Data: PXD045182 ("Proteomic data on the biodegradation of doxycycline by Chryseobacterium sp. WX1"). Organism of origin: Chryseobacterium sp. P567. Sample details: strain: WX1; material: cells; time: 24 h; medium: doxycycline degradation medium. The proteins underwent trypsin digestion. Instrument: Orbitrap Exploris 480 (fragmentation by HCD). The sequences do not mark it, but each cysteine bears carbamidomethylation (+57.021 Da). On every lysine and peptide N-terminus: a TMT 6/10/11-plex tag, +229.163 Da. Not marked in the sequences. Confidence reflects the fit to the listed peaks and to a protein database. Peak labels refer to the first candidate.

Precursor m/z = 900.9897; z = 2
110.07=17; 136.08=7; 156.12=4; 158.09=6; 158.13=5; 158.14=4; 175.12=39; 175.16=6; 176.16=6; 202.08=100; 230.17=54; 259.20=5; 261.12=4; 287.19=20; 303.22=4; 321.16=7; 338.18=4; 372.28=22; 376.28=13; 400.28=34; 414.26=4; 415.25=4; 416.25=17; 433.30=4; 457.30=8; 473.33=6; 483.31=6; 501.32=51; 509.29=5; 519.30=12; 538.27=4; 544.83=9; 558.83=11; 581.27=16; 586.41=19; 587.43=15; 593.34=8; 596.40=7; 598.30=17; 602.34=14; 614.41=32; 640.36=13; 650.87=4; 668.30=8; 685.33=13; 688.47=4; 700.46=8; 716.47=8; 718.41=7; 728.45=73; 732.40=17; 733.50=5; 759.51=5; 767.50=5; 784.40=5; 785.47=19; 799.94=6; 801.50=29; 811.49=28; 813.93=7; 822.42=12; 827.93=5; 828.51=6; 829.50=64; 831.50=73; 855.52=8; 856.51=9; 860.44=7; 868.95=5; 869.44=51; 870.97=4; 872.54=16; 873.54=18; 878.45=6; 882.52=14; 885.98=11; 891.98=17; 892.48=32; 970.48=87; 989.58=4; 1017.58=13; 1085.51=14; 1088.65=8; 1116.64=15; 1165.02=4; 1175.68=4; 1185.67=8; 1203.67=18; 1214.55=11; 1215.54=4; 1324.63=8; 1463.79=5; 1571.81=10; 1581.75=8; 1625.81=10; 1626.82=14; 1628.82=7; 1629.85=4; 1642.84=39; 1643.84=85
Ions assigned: imm. Y 136.08 | y1-NH3 158.09 | y1 175.12 | intact tag 230.17 | y2-NH3 321.16 | y2 338.18 | b5 2+ 558.83 | y4-NH3 581.27 | b1 587.43 | b6-H2O 2+ 593.34 | y4 598.30 | b6 2+ 602.34 | b7 2+ 650.87 | y5-NH3 668.30 | y5 685.33 | a2 688.47 | b2 716.47 | b8 2+ 732.40 | y6 784.40 | b9 2+ 813.93 | b3 831.50 | p-H2O 2+ 891.98 | p-NH3 2+ 892.48 | y7 970.48 | a4 989.58 | b4 1017.58 | y8 1085.51 | a5 1088.65 | b5 1116.64 | a6 1175.68 | b6-H2O 1185.67 | b6 1203.67 | y9 1214.55 | b8 1463.79
Possible peptides:
1) KEDWVSPYYR (near certain)
Molecular formula: C79[13C]8H127N17[15N]2O22 | Theoretical neutral mass: 1799.9612 Da | Explained intensity: 35% | Measured neutral mass: 1799.965 Da | Stretches of unproven order: none